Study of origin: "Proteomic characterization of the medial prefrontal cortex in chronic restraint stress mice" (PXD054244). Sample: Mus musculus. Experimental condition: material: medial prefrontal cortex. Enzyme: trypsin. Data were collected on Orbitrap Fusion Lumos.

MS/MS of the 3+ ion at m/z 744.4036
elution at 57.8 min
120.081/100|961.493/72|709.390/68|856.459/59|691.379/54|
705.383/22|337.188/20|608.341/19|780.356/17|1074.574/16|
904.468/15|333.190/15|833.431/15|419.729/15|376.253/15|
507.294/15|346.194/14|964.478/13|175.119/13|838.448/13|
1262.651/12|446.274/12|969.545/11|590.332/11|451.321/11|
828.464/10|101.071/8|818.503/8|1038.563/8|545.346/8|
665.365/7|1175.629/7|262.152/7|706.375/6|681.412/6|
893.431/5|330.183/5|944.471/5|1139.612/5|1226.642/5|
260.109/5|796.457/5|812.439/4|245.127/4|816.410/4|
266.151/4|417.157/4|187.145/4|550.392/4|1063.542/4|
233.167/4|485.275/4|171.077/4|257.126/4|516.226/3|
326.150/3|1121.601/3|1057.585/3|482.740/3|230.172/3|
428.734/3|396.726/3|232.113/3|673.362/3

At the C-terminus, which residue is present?
Arginine [R].

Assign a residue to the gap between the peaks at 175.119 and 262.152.
The step is 87.033; serine (S) has residue mass 87.032 and matches it.

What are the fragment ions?
175.12 y1, 262.15 y2, 333.19 y3, 446.27 y4, 545.35 y5, 833.43 y7, 904.47 y8, 961.49 y9, 1074.57 y10, 1175.63 y11, 1262.65 y12, 812.44 y15++, 376.25 b1, 507.29 b2, 608.34 b3, 709.39 b4, 856.46 b5, 969.55 b6, 245.13 y2-NH3, 816.41 y7-NH3, 944.47 y9-NH3, 590.33 b3-H2O, 691.38 b4-H2O, 838.45 b5-H2O, 1038.56 b7-H2O, 1139.61 b8-H2O, 828.46 a5, 232.11 internal C[+57.0215]V-CO, 257.13 internal GAQ, 260.11 internal C[+57.0215]V, 417.16 internal GAQC[+57.0215], 101.07 Q immonium, 120.08 F immonium

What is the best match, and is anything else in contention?
[+304.2071]-AMTTFLSTLGAQC[+57.0215]VIASR (99%)
Probable co-eluting peptide: [+304.2071]-C[+57.0215]GEEIAVQFVDMVK[+304.2071] (3+, m/z 745.07): 451.32 y1, 550.39 y2, 780.36 b4, 796.46 y4, 964.48 b6, 1063.54 b7